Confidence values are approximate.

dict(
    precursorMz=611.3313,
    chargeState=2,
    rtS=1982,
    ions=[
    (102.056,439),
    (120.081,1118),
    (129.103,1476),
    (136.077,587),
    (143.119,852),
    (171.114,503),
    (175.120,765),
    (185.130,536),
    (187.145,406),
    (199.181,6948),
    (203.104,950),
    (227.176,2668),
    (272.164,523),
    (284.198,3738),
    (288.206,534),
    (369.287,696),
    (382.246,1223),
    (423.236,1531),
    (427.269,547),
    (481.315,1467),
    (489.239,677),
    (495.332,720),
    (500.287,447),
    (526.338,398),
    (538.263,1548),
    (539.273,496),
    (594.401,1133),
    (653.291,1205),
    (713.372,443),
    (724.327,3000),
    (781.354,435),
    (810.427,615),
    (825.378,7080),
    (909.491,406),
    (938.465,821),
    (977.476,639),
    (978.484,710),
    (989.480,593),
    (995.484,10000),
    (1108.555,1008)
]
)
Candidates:
1) LLGLTADDFTR, probability 99%
PTMs: none | Chemical formula: C54H88N14O18 | Calculated monoisotopic mass: 1220.6401 Da | Precursor error: +6.5 ppm
Fragment assignments: immonium F 120.08; internal LG-CO 143.12; internal LG 171.11; y1 175.12; a2 199.18; b2 227.18; b3 284.20; y3 423.24; y9-H2O++ 489.24; y4 538.26; y5 653.29; y6 724.33; y7 825.38; y8 938.47; y9-H2O 977.48; y9-H2O M+1 978.48; y9 995.48; y10 1108.56

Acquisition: The analysed material came from Desulfofundulus sp. TPOSR. The sample: strain: TPOSR (DSM 110707); genome: GCF_011393055.1; material: cells; treatment: methanol (20 mM) as electron donor; time: mid-exponential phase. The peptides result from digestion with trypsin. The instrument in this experiment was Orbitrap Exploris 480; ions were fragmented by HCD.